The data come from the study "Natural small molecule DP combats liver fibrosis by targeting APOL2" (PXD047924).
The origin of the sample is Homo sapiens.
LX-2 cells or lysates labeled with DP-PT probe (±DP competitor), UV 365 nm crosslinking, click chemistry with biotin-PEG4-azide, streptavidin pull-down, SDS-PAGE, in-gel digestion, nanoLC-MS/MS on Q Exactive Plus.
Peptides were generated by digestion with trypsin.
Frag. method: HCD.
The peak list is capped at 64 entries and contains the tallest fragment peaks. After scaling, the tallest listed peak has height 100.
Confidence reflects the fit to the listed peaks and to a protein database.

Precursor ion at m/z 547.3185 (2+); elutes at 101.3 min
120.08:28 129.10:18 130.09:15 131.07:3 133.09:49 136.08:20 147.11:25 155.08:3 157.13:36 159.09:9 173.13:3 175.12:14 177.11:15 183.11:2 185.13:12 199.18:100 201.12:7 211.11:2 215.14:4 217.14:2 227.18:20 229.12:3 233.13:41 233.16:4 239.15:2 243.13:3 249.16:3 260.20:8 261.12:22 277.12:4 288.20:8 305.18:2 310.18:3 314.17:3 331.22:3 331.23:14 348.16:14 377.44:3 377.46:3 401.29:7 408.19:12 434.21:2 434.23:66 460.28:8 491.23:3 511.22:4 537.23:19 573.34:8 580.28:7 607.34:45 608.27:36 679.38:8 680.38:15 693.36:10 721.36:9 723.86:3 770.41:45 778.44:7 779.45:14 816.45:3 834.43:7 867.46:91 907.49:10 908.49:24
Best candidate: IIPYFEALK, 99%
Chemical formula: C55H84N10O13
Calculated monoisotopic mass: 1092.6219 Da
Intensity explained: 73%
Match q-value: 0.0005
Protein match: Rho GTPase-activating protein 35 (ARHGAP35, Q9NRY4)
Protein positions: 256-264
Taxon: Homo sapiens
Measured neutral mass: 1092.622 Da
Peak identities: {"imm(F)": 120.08, "y1-H2O": 129.10, "y1-NH3": 130.09, "imm(Y)": 136.08, "y1": 147.11, "internal-AL-CO": 157.13, "internal-AL": 185.13, "a2": 199.18, "b2": 227.18, "internal-PY-CO": 233.13, "y2": 260.20, "internal-PY": 261.12, "internal-FE": 277.12, "internal-EAL": 314.17, "y3": 331.23, "internal-FEA": 348.16, "internal-PYF": 408.19, "y7++": 434.23, "y4": 460.28, "internal-YFEA": 511.22, "internal-PYFE": 537.23, "y5": 607.34, "internal-PYFEA": 608.27, "internal-PYFEAL": 721.36, "y6": 770.41, "b7": 834.43, "y7": 867.46}